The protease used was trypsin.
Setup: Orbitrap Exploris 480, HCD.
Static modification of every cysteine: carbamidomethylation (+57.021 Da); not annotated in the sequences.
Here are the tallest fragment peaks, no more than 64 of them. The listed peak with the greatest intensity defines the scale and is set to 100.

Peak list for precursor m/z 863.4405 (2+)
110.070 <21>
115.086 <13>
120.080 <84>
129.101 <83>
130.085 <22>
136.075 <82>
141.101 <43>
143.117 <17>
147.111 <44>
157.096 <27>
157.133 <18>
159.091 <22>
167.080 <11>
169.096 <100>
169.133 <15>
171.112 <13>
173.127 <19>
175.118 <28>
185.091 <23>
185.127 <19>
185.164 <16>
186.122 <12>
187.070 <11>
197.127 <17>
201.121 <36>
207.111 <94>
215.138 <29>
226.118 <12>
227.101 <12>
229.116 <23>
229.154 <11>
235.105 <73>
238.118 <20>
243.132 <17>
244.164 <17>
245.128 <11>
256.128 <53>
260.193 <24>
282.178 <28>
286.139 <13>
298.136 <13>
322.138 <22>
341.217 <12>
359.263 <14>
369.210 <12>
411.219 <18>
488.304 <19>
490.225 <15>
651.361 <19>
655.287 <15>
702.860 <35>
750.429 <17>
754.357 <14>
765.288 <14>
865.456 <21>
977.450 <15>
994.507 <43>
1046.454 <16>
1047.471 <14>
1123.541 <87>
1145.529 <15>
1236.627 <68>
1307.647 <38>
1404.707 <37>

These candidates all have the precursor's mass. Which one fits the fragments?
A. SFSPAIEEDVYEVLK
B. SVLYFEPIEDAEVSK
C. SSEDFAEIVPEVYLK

Answer: A (SFSPAIEEDVYEVLK).

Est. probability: 90%
Peaks accounted for:
120.080,imm F
129.101,y1-H2O
130.085,y1-NH3
136.075,imm Y
141.101,int. PA-CO
147.111,y1
157.096,int. SP-CO
157.133,int. AI-CO
167.080,int. SP-H2O
169.096,int. PA
185.091,int. SP
185.127,int. AI
201.121,int. EV-CO
207.111,a2
215.138,int. IE-CO
229.116,int. EV
235.105,b2
238.118,int. SPA-H2O
243.132,int. IE
256.128,int. SPA
260.193,y2
282.178,int. PAI
322.138,b3
359.263,y3
369.210,int. SPAI
411.219,int. PAIE
488.304,y4
490.225,b5
651.361,y5
655.287,int. PAIEED
702.860,y12²⁺
750.429,y6
865.456,y7
994.507,y8
1123.541,y9
1236.627,y10
1307.647,y11
1404.707,y12